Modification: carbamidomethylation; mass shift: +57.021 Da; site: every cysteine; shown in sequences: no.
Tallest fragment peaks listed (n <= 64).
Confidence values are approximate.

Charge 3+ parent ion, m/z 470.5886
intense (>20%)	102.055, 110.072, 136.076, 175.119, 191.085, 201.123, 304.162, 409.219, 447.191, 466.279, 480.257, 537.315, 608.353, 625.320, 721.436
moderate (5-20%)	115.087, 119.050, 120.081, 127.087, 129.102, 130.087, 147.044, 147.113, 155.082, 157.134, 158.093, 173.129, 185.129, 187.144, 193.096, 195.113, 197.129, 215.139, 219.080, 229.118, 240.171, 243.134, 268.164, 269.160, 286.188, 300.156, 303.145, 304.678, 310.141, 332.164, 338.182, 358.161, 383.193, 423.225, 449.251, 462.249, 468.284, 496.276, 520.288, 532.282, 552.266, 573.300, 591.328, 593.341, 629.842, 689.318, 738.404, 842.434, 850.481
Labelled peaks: 147.113: y1, 466.279: y3, 537.315: y4, 269.160: y4++, 608.353: y5, 304.678: y5++, 721.436: y6, 850.481: y7, 219.080: b2, 332.164: b3, 447.191: b4, 689.318: b6, 129.102: y1-H2O, 130.087: y1-NH3, 286.188: y2-NH3, 449.251: y3-NH3, 520.288: y4-NH3, 591.328: y5-NH3, 155.082: b2-CH4SO, 268.164: b3-CH4SO, 383.193: b4-CH4SO, 496.276: b5-CH4SO, 625.320: b6-CH4SO, 738.404: b7-CH4SO, 191.085: a2, 157.134: int AL-CO, 185.129: int AL, 201.123: int LD-CO, 215.139: int IE-CO, 229.118: int LD, 243.134: int IE, 300.156: int ALD, 358.161: int DIE, 462.249: int AAYR, 102.055: immonium E, 136.076: immonium Y
Possible identities:
  M(+15.99)ALDIEIAAYRK - 99%
Modifications: oxidation on M1; Formula: C62H104N16O19S; Mass error: +3.9 ppm; Cleavages seen: 9 of 11; Observed mass: 1408.744 Da; Order not shown by the fragments: M1-A2, Y10-R11

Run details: Species of origin: Felis catus. Conditions of this sample: material: brain tissue; health: healthy. Digestion enzyme: trypsin. Recorded with HCD fragmentation (instrument: Q Exactive HF).